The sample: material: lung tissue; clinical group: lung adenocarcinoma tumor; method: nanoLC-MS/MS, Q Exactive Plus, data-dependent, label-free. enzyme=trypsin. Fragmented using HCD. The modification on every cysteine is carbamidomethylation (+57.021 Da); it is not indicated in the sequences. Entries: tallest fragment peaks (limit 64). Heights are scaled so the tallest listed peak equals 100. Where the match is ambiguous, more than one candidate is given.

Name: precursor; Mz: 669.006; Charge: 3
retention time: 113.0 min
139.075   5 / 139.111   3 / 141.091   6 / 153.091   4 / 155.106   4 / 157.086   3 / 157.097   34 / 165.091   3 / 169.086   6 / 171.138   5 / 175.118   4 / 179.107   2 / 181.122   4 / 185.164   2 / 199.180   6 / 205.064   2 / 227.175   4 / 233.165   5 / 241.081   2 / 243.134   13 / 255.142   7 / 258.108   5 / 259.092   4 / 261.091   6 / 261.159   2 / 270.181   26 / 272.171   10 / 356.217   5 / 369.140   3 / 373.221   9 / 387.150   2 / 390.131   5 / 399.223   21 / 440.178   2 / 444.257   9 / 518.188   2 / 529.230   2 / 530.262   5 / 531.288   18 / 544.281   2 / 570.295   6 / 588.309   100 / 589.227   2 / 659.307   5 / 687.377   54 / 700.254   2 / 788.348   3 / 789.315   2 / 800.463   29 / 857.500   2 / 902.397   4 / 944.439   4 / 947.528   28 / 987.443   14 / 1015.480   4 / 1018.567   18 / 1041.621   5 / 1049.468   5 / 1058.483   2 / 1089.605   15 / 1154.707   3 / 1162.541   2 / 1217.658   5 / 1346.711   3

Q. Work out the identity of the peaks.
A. 175.118 y1 +R | 272.171 y2 +P | 373.221 y3 +T | 444.257 y4 +A | 531.288 y5 +S | 588.309 y6 +G | 687.377 y7 +V | 800.463 y8 +L | 947.528 y9 +F | 1018.567 y10 +A | 1089.605 y11 +A | 1217.658 y12 +Q | 1346.711 y13 +E | 157.097 b1 +(+43.01)-L | 270.181 b2 +L | 399.223 b3 +E | 530.262 b4 +M | 659.307 b5 +E | 788.348 b6 +E | 987.443 b8 +QA | 1058.483 b9 +A | 255.142 y2-NH3 | 570.295 y6-H2O | 233.165 internal FL-CO | 241.081 internal EE-H2O | 243.134 internal LE | 258.108 internal EQ | 259.092 internal EE | 261.091 internal EM | 261.159 internal FL | 369.140 internal EEQ-H2O | 387.150 internal EEQ | 390.131 internal EME | 518.188 internal MEEQ

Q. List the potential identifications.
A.
- (+43.01)-LLEMEEQAAFLVGSATPR, 99%

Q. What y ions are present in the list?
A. y1, y2, y3, y4, y5, y6, y7, y8, y9, y10, y11, y12 and y13.